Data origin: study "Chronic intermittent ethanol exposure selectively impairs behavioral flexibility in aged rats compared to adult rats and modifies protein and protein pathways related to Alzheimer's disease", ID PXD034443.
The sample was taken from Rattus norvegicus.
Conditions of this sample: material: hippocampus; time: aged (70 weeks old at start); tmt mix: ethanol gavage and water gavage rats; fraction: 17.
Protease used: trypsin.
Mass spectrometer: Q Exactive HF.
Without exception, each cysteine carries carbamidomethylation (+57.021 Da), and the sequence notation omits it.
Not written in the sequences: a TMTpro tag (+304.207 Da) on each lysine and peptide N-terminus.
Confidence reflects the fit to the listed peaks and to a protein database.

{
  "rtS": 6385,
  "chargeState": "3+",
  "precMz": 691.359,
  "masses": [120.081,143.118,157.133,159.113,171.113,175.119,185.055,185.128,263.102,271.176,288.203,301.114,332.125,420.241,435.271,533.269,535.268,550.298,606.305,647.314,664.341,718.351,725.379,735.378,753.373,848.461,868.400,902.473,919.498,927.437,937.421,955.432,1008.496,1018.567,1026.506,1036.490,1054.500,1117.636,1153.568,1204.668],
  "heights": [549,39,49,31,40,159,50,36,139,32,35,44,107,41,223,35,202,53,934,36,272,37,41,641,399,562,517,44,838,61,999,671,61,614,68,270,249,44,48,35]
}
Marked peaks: 175.12 -> y1 +R; 288.20 -> y2 +L; 435.27 -> y3 +F; 550.30 -> y4 +D; 664.34 -> y5 +N; 735.38 -> y6 +A; 848.46 -> y7 +L; 919.50 -> y8 +A; 1018.57 -> y9 +V; 1117.64 -> y10 +V; 1204.67 -> y11 +S; 420.24 -> b1 +D; 535.27 -> b2 +D; 606.31 -> b3 +A; 753.37 -> b4 +F; 868.40 -> b5 +D; 955.43 -> b6 +S; 1054.50 -> b7 +V; 1153.57 -> b8 +V; 271.18 -> y2-NH3; 533.27 -> y4-NH3; 647.31 -> y5-NH3; 718.35 -> y6-NH3; 902.47 -> y8-NH3; 725.38 -> y13-NH3 2+; 937.42 -> b6-H2O; 1036.49 -> b7-H2O; 927.44 -> a6; 1026.51 -> a7; 143.12 -> int(VA-CO); 157.13 -> int(AL-CO); 171.11 -> int(VA); 185.13 -> int(AL); 263.10 -> int(FD); 301.11 -> int(AND); 120.08 -> F immonium
Best hit: DDAFDSVVALANDFLR
How sure: 99%
Other candidates: -
Matched intensity: 97%; Bonds covered: 15 of 15; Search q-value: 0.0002; Neutral mass: 2071.055 Da